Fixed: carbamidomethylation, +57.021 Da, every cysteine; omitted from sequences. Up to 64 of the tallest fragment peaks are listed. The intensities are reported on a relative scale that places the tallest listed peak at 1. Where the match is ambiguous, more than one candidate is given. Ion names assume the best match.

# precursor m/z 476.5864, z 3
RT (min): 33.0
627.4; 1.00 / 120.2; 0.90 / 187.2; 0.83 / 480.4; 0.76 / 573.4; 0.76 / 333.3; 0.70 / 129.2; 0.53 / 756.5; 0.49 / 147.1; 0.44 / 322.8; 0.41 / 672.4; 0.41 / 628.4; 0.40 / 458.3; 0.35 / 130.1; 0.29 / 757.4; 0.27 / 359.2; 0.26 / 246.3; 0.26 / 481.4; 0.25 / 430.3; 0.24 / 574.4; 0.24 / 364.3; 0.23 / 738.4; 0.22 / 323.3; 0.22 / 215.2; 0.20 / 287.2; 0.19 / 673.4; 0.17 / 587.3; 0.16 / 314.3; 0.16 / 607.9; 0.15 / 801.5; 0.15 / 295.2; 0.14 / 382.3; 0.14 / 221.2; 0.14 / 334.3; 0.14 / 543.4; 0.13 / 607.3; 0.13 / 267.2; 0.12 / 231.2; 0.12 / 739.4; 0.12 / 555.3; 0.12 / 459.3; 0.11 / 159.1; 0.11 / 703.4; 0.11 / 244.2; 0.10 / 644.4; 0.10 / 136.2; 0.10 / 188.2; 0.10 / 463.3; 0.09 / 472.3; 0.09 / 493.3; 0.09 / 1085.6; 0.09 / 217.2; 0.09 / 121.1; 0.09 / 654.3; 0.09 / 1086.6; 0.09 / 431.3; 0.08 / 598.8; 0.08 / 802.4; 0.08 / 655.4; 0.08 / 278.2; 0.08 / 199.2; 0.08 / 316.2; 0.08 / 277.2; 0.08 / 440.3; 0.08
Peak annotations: 147.1 y1, 246.3 y2, 333.3 y3, 480.4 y4, 627.4 y5, 314.3 y5++, 756.5 y6, 1085.6 y9, 543.4 y9++, 607.3 y10++, 215.2 b2, 458.3 b4, 573.4 b5, 287.2 b5++, 672.4 b6, 801.5 b7, 129.2 y1-H2O, 316.2 y3-NH3, 463.3 y4-NH3, 440.3 b4-H2O, 555.3 b5-H2O, 278.2 b5-H2O++, 187.2 a2, 430.3 a4, 120.2 F immonium, 459.3 b4 13C, 481.4 y4 13C, 574.4 b5 13C, 628.4 y5 13C, 673.4 b6 13C, 757.4 y6 13C, 802.4 b7 13C
Best candidate: TLKDDVEFFSVK (prob. 0.99)
PTMs: none
Molecular formula: C66H102N14O21
Monoisotopic mass: 1426.7344 Da
Cleavages seen: 10 of 11
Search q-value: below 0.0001
Protein match: Large ribosomal subunit protein uL10 (rpl10, A9A578)
Position in protein: 48-59
Organism: Nitrosopumilus maritimus
Neutral mass: 1426.737 Da
Order not fixed by the main ion series: T1-L2

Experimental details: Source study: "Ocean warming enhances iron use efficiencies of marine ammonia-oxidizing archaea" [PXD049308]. This one is from Nitrosopumilus maritimus SCM1. Sample conditions: strain: SCM1; material: whole cells; medium: trace metal clean medium with 1 mM ammonia. Protease: trypsin. Instrument used: Orbitrap Fusion. Fragment m/z values are accurate only to about 0.5.